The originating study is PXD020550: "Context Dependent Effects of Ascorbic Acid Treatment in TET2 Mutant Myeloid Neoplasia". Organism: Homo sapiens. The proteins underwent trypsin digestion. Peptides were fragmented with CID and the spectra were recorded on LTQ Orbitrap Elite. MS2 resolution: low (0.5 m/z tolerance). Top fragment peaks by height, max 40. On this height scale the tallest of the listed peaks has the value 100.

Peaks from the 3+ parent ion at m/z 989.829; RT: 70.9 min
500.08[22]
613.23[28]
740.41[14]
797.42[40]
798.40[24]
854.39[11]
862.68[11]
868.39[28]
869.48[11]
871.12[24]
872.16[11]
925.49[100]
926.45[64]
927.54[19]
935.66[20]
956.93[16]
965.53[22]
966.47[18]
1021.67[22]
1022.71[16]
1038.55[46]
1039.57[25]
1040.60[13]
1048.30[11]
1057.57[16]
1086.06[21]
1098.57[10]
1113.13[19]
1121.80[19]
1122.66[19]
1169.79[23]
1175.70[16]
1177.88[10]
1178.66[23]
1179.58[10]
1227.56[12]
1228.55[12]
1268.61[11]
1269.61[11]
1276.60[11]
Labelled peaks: 740.41 (y7) | 797.42 (y8) | 868.39 (y9) | 925.49 (y10) | 1038.55 (y11) | 1175.70 (y12) | 1276.60 (y13) | 871.12 (y17^2) | 935.66 (y18^2) | 1121.80 (y21^2) | 500.08 (b4) | 613.23 (b5) | 1098.57 (b9) | 1227.56 (b10) | 1086.06 (b19^2) | 965.53 (b16^2 or b8-18) | 798.40 (y8+i) | 869.48 (y9+i) | 926.45 (y10+i) | 1039.57 (y11+i)
Rank 1: C(cam)VEQ(-nh3)IIEKDEGPFYTHLGAGPNVAAIR
Confidence: 0.45
Also possible: another sequence or form (0.55)
Precursor neutral mass: 2966.465 Da